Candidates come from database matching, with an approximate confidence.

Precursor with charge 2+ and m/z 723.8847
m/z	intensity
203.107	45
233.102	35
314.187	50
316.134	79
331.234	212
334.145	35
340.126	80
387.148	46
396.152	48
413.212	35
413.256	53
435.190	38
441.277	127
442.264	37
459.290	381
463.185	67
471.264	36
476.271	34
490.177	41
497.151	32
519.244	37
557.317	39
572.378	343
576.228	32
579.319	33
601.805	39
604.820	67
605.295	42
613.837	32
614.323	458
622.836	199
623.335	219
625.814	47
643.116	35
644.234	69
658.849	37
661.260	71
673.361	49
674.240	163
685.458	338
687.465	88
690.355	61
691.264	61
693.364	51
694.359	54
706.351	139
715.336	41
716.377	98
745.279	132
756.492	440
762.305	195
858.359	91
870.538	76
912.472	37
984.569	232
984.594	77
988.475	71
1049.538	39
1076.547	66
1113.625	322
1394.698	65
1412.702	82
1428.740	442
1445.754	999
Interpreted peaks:
331.234,y3 +ALK
459.290,y4 +Q
572.378,y5 +I
685.458,y6 +L
756.492,y7 +A
870.538,y8 +N
984.594,y9 +N
1113.625,y10 +E
557.317,y10 2+
622.836,y11 2+ +M
673.361,y12 2+ +T
334.145,b3 +TTM
463.185,b4 +E
691.264,b6 +NN
762.305,b7 +A
988.475,b9 +LI
442.264,y4-NH3
613.837,y11-H2O 2+
614.323,y11-NH3 2+
316.134,b3-H2O
674.240,b6-NH3
745.279,b7-NH3
858.359,b8-NH3
435.190,a4
413.212,internal NNAL
623.335,y11 2+ 13C
Call: TTMENNALIQALK (99%)
Molecular formula: C61H107N17O21S
Theoretical neutral mass: 1445.7548 Da
Error: +0.0 ppm
Matched intensity: 54%
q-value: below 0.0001
Protein's organism: Akkermansia muciniphila
Observed mass: 1445.755 Da
Residues whose order the peaks leave open: A11-K13

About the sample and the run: The sample was obtained from Akkermansia muciniphila ATCC BAA-835. Recorded for this sample: strain: ATCC BAA-835; treatment: monoculture; medium: BHI base medium; material: cell pellet; time: 24 h. Proteins were cut into peptides with trypsin. Data acquired on timsTOF Pro.